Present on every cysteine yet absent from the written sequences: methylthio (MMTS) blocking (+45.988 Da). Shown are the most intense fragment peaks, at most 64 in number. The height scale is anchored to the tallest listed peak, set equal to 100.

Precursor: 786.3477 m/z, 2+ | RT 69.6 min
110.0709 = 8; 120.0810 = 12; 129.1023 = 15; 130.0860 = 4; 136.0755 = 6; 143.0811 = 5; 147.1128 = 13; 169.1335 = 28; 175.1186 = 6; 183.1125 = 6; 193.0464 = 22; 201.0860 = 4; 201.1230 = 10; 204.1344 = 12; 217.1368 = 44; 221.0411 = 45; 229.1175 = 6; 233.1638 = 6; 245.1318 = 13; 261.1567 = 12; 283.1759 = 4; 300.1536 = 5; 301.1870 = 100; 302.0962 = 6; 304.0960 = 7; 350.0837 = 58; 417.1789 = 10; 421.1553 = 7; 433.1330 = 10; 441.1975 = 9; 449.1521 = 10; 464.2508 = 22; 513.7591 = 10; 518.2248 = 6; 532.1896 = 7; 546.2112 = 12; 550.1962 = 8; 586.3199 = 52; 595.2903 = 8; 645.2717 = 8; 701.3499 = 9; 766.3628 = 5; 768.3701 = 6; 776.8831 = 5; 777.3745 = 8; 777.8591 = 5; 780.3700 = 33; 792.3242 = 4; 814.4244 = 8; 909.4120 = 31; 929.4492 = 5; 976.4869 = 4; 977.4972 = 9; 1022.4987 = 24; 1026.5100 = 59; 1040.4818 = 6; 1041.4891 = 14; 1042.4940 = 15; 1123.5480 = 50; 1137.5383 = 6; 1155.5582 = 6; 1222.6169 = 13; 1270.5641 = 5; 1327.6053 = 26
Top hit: CAEVTLEGQMYPGK
Match probability: 99%
Alternatives: none in contention
Modifications: only the fixed ones | Calculated monoisotopic mass: 1570.6830 Da | Precursor error: -1.4 ppm | Share of listed intensity explained: 54% | Bonds covered: 11 of 13 | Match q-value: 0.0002 | Precursor neutral mass: 1570.681 Da
Peak assignments:
110.0709 = 8 = none; 120.0810 = 12 = none; 129.1023 = 15 = y1-H2O; 130.0860 = 4 = y1-NH3; 136.0755 = 6 = Imm-Y; 143.0811 = 5 = none; 147.1128 = 13 = y1; 169.1335 = 28 = none; 175.1186 = 6 = none; 183.1125 = 6 = internal VT-H2O; 193.0464 = 22 = a2; 201.0860 = 4 = internal AE; 201.1230 = 10 = internal VT; 204.1344 = 12 = y2; 217.1368 = 44 = none; 221.0411 = 45 = b2; 229.1175 = 6 = internal EV; 233.1638 = 6 = none; 245.1318 = 13 = none; 261.1567 = 12 = none; 283.1759 = 4 = y3-H2O; 300.1536 = 5 = internal AEV; 301.1870 = 100 = y3; 302.0962 = 6 = none; 304.0960 = 7 = none; 350.0837 = 58 = b3; 417.1789 = 10 = none; 421.1553 = 7 = a4; 433.1330 = 10 = none; 441.1975 = 9 = none; 449.1521 = 10 = b4; 464.2508 = 22 = y4; 513.7591 = 10 = none; 518.2248 = 6 = none; 532.1896 = 7 = b5-H2O; 546.2112 = 12 = none; 550.1962 = 8 = b5; 586.3199 = 52 = none; 595.2903 = 8 = y5; 645.2717 = 8 = b6-H2O; 701.3499 = 9 = none; 766.3628 = 5 = none; 768.3701 = 6 = none; 776.8831 = 5 = none; 777.3745 = 8 = none; 777.8591 = 5 = none; 780.3700 = 33 = y7; 792.3242 = 4 = b7; 814.4244 = 8 = none; 909.4120 = 31 = y8; 929.4492 = 5 = none; 976.4869 = 4 = none; 977.4972 = 9 = none; 1022.4987 = 24 = y9; 1026.5100 = 59 = none; 1040.4818 = 6 = none; 1041.4891 = 14 = none; 1042.4940 = 15 = none; 1123.5480 = 50 = y10; 1137.5383 = 6 = none; 1155.5582 = 6 = none; 1222.6169 = 13 = y11; 1270.5641 = 5 = none; 1327.6053 = 26 = none

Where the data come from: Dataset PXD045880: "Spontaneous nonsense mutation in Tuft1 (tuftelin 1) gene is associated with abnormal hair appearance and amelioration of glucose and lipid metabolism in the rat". Sample source (organism): Rattus norvegicus. Conditions of this sample: strain: BXH6 recombinant inbred; material: liver; genotype: Tuft1 nonsense mutant. The protease here was trypsin. Note that the data were acquired on Orbitrap Exploris 480 with HCD fragmentation.